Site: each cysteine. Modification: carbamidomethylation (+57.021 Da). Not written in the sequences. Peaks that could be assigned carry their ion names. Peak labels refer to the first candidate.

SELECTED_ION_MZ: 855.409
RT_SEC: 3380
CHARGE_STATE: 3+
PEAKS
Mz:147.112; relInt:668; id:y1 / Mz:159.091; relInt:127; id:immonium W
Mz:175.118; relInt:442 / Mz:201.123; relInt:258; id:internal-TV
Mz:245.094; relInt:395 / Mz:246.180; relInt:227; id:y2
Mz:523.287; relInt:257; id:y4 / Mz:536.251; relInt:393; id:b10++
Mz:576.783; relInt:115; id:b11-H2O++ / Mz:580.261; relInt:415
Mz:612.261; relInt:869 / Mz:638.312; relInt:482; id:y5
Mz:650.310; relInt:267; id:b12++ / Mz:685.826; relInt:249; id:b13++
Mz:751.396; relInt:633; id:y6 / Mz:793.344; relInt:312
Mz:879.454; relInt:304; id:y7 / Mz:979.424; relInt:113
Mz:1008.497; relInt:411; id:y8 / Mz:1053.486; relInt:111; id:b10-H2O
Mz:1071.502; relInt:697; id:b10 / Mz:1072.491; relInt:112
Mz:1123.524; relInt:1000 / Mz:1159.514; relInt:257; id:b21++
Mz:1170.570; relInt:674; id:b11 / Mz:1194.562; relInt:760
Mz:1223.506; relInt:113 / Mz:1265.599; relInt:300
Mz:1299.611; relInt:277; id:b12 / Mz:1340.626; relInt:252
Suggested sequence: GM[Oxidation]WGPRPTATVEAANEQLDNYVK isolated at M+1
Reliability: strong
Mods: oxidation on M2
Molecular formula: C111H171N31O37S
Matched intensity: 56%
Precursor neutral mass: 2563.205 Da (M+1 peak)

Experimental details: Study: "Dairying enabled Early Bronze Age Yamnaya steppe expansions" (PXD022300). Sample conditions: organism: Homo sapiens; material: dental calculus (ancient). Enzyme used for proteolysis: trypsin. The data come from Q Exactive HF.